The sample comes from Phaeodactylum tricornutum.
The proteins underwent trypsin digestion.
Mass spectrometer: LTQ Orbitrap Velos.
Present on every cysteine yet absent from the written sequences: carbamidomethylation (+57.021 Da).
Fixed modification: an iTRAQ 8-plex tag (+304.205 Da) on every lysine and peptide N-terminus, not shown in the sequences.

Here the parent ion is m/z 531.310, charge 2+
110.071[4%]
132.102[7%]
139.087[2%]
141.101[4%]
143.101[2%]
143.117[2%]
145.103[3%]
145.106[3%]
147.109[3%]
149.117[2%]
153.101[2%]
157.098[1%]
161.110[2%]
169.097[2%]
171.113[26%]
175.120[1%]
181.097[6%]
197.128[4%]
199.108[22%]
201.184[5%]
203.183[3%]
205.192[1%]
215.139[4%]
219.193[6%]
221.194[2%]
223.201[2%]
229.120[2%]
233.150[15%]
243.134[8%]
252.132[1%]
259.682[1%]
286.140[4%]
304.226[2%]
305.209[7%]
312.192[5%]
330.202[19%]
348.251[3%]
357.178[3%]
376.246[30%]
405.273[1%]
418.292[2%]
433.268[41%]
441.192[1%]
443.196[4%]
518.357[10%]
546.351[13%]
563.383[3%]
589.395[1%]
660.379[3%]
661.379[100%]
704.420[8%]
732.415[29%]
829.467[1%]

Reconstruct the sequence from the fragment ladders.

Precursor neutral mass is 1060.605 Da (m/z 531.310, charge state 2+).

y ladder as read from the C-terminus, with water plus a proton (19.018) as the base:
y1 132.102: +113.084 = L/I
y2 233.150: +101.048 = T
y3 330.202: +97.052 = P
Gap from the last y ion to MH+: 731.41 = a stretch of undetermined residues

b-ion ladder, read starting at the N-terminus, from a single proton (1.007):
b1 376.246: +375.239 = A with the terminal +304.21
b2 433.268: +57.022 = G
b3 546.351: +113.083 = L/I
b4 661.379: +115.028 = D
b5 732.415: +71.036 = A
b6 829.467: +97.052 = P
Beyond the last b ion, up to the whole peptide (MH+, less water): 214.14 = a mass that would fit L/I + T

It matches AGIDAPTL, which is 1060.607 Da by calculation. The ladders do not distinguish L from I.

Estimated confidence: 99%
Marked peaks: y(1) 132.102, internal AP-CO 141.101, internal GI-CO 143.117, internal AP 169.097, internal GI 171.113, internal PT-H2O 181.097, internal PT 199.108, y(2)-H2O 215.139, y(2) 233.150, internal GID 286.140, tag ion 305.209, y(3)-H2O 312.192, y(3) 330.202, a(1) 348.251, b(1) 376.246, a(2) 405.273, b(2) 433.268, a(3) 518.357, b(3) 546.351, b(4) 661.379, a(5) 704.420, b(5) 732.415, b(6) 829.467